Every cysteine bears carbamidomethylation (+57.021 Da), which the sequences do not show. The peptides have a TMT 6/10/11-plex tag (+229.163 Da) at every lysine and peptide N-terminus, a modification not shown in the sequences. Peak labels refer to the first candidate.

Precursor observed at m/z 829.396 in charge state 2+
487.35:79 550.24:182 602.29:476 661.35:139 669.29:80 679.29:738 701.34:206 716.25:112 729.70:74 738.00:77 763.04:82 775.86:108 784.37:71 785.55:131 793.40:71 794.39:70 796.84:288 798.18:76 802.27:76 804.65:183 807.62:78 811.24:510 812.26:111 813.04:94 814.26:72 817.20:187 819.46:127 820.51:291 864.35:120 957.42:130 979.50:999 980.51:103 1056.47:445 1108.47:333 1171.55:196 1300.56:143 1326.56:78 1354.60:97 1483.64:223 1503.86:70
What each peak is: y4 at 550.24, y5 at 679.29, y7 at 957.42, y8 at 1056.47, y9 at 1171.55, y10 at 1300.56, b2 at 487.35, b3 at 602.29, b4 at 701.34, b5 at 864.35, b6 at 979.50, b7 at 1108.47, b9 at 1354.60, b10 at 1483.64, y5-H2O at 661.35, a9 at 1326.56, prec-H2O 2+ at 820.51, b6 M+1 at 980.51
Peptide call: QEDVYDEFVER 0.99
PTMs: only the fixed ones
Matched intensity: 64%
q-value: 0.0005
Taxon: Rattus norvegicus
Termini: one end was not made by the enzyme

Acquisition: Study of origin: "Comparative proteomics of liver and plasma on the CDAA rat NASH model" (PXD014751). In terms of species, the sample is from Rattus norvegicus. Sample conditions: strain: Han Wistar (RjHan:WI); time: 12 weeks on diet; diet: CDAA and CSAA animals mixed in one TMT plex. Digestion enzyme: trypsin. Fragmentation: CID; instrument: Orbitrap Fusion Lumos. Low-resolution MS/MS; allow 0.5 m/z on fragment masses.